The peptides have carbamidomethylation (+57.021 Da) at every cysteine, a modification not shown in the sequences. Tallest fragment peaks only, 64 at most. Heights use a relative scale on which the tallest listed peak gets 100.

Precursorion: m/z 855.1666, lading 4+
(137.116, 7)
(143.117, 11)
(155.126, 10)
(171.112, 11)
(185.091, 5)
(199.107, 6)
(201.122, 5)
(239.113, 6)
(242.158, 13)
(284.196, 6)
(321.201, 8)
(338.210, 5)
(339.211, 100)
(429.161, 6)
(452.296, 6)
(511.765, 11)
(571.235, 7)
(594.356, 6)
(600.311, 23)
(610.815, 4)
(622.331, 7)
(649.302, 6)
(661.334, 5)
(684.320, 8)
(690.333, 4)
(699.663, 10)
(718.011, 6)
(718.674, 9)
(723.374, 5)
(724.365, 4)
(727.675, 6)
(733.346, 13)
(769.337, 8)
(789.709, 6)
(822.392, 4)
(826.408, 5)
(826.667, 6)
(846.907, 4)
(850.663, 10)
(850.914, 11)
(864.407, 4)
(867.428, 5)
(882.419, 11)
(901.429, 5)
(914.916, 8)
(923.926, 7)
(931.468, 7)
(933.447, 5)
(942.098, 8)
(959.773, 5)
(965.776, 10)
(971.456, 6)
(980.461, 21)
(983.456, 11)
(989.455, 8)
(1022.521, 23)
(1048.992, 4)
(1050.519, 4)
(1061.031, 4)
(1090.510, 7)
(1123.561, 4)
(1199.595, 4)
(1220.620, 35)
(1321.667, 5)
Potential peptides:
- GLLSNHTGSPR(+10)S(ph)PSTTYLHTPTPSEDAAIPSK(+8) (90%)
- GLLSNHTGS(ph)PR(+10)SPSTTYLHTPTPSEDAAIPSK(+8) (10%)
Mods: a heavy SILAC label on R11, phosphorylation on S12 and a heavy SILAC label on K32
Calculated monoisotopic mass: 3416.6368 Da
Source protein: Chromatin assembly factor 1 subunit A (CHAF1A, Q13111)
Position in protein: 764-795
Species: Homo sapiens
Measured neutral mass: 3416.637 Da
Peak labels under the best match: [(339.211, "y_3"), (1220.620, "y_12"), (1022.521, "y_10"), (600.311, "b_12-H3PO4^2+"), (980.461, "b_18^2+"), (733.346, "b_20^3+"), (242.158, "y_2"), (511.765, "y_10^2+"), (171.112, "b_2"), (143.117, "a_2"), (850.914, "parent-NH3^4+"), (850.663, "parent-H2O^4+"), (155.126, "y_1"), (965.776, "b_27^3+"), (699.663, "b_19^3+"), (914.916, "b_17-H2O^2+"), (942.098, "b_26^3+"), (989.455, "b_28^3+"), (321.201, "y_3-H2O"), (931.468, "b_18-H3PO4^2+"), (1090.510, "b_20-H2O^2+"), (571.235, "internal-PSEDAA"), (622.331, "b_6"), (923.926, "b_17^2+"), (137.116, "y_1-H2O"), (971.456, "b_18-H2O^2+"), (649.302, "b_12^2+"), (452.296, "y_4"), (429.161, "internal-PSED"), (239.113, "internal-HT"), (199.107, "internal-TP"), (284.196, "b_3"), (185.091, "internal-SP"), (723.374, "b_7"), (1321.667, "y_13"), (201.122, "internal-LS"), (867.428, "b_9"), (661.334, "y_13^2+"), (724.365, "b_7 isotope"), (1048.992, "b_19^2+"), (1050.519, "b_20-H3PO4^2+"), (610.815, "y_12^2+"), (1061.031, "y_20^2+"), (1123.561, "y_11")]

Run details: Origin (species): Homo sapiens. Source instrument: Orbitrap Fusion.